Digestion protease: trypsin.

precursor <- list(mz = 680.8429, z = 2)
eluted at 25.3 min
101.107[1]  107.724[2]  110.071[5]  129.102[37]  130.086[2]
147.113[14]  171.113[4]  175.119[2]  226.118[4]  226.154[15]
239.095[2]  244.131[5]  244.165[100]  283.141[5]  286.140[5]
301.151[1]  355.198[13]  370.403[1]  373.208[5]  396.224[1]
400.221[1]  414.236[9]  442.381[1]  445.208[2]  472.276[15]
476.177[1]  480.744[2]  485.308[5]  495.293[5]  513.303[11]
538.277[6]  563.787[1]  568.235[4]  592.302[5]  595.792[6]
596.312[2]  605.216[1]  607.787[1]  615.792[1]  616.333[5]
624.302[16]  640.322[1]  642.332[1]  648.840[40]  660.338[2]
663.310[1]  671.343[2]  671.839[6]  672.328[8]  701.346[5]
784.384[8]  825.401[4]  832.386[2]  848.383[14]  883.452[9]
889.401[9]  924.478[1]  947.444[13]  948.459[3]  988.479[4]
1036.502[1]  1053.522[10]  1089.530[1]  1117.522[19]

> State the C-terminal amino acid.
Residue: lysine (K).

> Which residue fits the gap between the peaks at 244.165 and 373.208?
A gap of 129.043 fits glutamate (E), residue mass 129.043.

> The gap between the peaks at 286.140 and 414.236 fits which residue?
Between the peaks lies a gap of 128.096, matching lysine (K), for which the residue mass is 128.095.

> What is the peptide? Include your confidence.
IGDKVM[+15.9949]NDVEPK
Confidence: very strong

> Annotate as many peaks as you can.
101.11 imm K | 129.10 y1-18 | 130.09 y1-17 | 147.11 y1 | 171.11 b2 | 226.15 y2-18 | 244.13 int DK | 244.17 y2 | 286.14 b3 | 301.15 int GDK | 355.20 y3-18 | 373.21 y3 | 396.22 b4-18 | 400.22 int GDKV | 414.24 b4 | 445.21 b8^2+ | 472.28 y4 | 485.31 a5 | 495.29 b5-18 | 513.30 b5 | 538.28 y9^2+ | 563.79 y10-64^2+ | 592.30 y11-64^2+ | 595.79 y10^2+ | 607.79 b11^2+ | 615.79 y11-17^2+ | 624.30 y11^2+ | 642.33 b6-18 | 648.84 parent-64^2+ | 660.34 b6 | 671.84 parent-18^2+ | 672.33 parent-17^2+ | 701.35 y6 | 784.38 y7-64 | 848.38 y7 | 883.45 y8-64 | 889.40 b8 | 924.48 b9-64 | 947.44 y8 | 988.48 b9 | 1053.52 b10-64 | 1089.53 a10 | 1117.52 b10

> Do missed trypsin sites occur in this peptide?
1 left uncut: after K4.

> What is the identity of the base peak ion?
mz=244.165; ion=y2; description=the last 2 residues (PK), charge 1+